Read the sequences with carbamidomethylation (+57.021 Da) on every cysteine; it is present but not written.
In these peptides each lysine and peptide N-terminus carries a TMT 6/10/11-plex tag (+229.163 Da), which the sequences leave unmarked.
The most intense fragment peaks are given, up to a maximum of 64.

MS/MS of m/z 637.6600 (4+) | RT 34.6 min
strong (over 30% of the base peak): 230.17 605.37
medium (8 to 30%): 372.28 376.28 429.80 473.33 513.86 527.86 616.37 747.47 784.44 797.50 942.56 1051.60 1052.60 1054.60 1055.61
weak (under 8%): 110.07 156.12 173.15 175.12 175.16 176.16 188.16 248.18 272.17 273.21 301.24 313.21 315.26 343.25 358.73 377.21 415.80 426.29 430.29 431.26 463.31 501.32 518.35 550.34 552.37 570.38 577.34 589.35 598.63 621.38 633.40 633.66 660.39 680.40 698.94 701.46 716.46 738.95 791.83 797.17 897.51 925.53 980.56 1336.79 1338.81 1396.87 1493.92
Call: LSAKPVPPKPESKPR, 0.99
Modifications: only the fixed ones
Error: +1.0 ppm
Explained intensity: 40%
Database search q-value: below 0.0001
From protein: High mobility group nucleosome-binding domain-containing protein 3 (Hmgn3, Q9DCB1)
Position in protein: 30-44
Taxon: Mus musculus
Matched peaks: y1 = 175.12, intact tag = 230.17, y2 = 272.17, a1 = 315.26, b1 = 343.25, y4^2 = 358.73, b4^2 = 429.80, b2 = 430.29, a3 = 473.33, b3 = 501.32, b6^2 = 527.86, internal-PPK = 552.37, precursor-NH3^4 = 633.40, precursor-NH3^4 M+1 = 633.66, y8^2 = 698.94, y4 = 716.46, y9-NH3^2 = 738.95, y9^2 = 747.47, y6-NH3 = 925.53, y6 = 942.56, y8 = 1396.87, y9 = 1493.92

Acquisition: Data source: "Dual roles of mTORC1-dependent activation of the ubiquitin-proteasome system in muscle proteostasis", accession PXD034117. The sample originates from Mus musculus. Recorded for this sample: material: skeletal muscle. Proteolysis was carried out with trypsin. These spectra were measured on Q Exactive HF.